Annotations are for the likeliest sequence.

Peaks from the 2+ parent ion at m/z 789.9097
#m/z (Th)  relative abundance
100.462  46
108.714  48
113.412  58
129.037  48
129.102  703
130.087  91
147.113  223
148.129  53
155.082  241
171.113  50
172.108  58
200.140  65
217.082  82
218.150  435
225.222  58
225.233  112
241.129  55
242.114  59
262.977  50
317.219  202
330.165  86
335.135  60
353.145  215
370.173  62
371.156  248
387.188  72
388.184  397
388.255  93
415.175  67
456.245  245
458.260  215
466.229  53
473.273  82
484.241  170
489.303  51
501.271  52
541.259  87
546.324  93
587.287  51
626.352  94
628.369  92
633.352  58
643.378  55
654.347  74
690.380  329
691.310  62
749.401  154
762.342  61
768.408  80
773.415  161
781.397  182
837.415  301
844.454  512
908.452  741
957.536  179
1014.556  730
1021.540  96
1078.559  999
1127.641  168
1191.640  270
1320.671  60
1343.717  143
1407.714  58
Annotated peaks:
y1: 147.113
y2: 218.150
y3: 317.219
y4: 388.255
y5: 489.303
y6: 546.324
y7: 633.352
y8: 690.380
y9: 837.415
y10: 908.452
y11: 1021.540
y12: 1078.559
y13: 1191.640
y14: 1320.671
y15: 1407.714
b1: 172.108
b3: 388.184
b4: 501.271
y1-H2O: 129.102
y1-NH3: 130.087
y2-H2O: 200.140
y9-CH4SO: 773.415
y10-CH4SO: 844.454
y11-CH4SO: 957.536
y12-CH4SO: 1014.556
y13-CH4SO: 1127.641
y15-CH4SO: 1343.717
b2-H2O: 241.129
b2-NH3: 242.114
b3-H2O: 370.173
b3-NH3: 371.156
b4-NH3: 484.241
b5-NH3: 541.259
b6-NH3: 654.347
b12-H2O²⁺: 587.287
a4: 473.273
precursor-NH3²⁺: 781.397
int. IG: 171.113
int. SE: 217.082
int. SEI: 330.165
int. SEIG: 387.188
Best hit: [Carbamyl]-KSEIGIAM[Oxidation]GSGTAVAK (fairly confident)
Calculated monoisotopic mass: 1577.8083 Da
Matched intensity: 80%
Backbone bonds with an ion: 15 of 15
Source protein: Sarcoplasmic/endoplasmic reticulum calcium ATPase 2 (Atp2a2, O55143)
Position in protein: 712-727
Protein's organism: Mus musculus
Stretches of unproven order: none

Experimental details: The sample was prepared from Mus musculus. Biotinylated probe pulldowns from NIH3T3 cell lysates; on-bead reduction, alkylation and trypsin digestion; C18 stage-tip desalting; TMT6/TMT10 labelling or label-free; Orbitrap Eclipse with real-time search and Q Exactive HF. Recorded for this sample: strain: NIH3T3; material: cell lysate; extract: biotinylated 20(S)-hydroxycholesterol probe pulldown. The digestion used trypsin. Fragmentation method: HCD.